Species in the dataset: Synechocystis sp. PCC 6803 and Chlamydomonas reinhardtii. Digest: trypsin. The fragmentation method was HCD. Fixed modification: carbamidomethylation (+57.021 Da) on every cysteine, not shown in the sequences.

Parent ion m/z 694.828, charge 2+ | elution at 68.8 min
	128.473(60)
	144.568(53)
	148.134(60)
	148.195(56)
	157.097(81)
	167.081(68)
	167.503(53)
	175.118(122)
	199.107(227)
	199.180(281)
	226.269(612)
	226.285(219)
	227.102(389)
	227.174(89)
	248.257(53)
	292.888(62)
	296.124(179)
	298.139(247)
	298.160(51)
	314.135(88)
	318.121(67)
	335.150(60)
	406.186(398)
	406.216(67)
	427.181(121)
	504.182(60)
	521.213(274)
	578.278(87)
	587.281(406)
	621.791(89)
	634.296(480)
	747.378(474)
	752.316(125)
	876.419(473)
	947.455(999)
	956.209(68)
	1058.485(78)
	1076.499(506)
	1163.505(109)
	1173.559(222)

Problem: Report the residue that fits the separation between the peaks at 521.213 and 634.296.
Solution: The residue matching the gap of 113.083 is leucine or isoleucine (L/I), residue mass 113.084.

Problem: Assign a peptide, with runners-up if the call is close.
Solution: {"AGSPEAELLDACR": "firm, 99%"}

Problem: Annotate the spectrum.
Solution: 175.118 -> y(1) | 335.150 -> y(2) | 406.186 -> y(3) | 521.213 -> y(4) | 634.296 -> y(5) | 747.378 -> y(6) | 876.419 -> y(7) | 947.455 -> y(8) | 1076.499 -> y(9) | 1173.559 -> y(10) | 587.281 -> y(10)++ | 318.121 -> y(2)-NH3 | 504.182 -> y(4)-NH3 | 1058.485 -> y(9)-H2O | 578.278 -> y(10)-H2O++ | 621.791 -> y(11)-H2O++ | 199.107 -> int PE-CO | 199.180 -> int LL-CO | 227.102 -> int PE | 227.174 -> int LL | 296.124 -> int SPE-H2O | 298.139 -> int PEA | 314.135 -> int SPE | 427.181 -> int PEAE

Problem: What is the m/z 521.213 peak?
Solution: m/z 521.213 corresponds to y(4), i.e. the last 4 residues (DACR), charge 1+.

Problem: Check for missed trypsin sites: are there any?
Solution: None present.

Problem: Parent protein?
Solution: coproporphyrinogen oxidase (Cpx1, Q9S7V1, Chlamydomonas reinhardtii), residues 347 to 359.

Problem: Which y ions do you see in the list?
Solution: y1, y2, y3, y4, y5, y6, y7, y8, y9 and y10.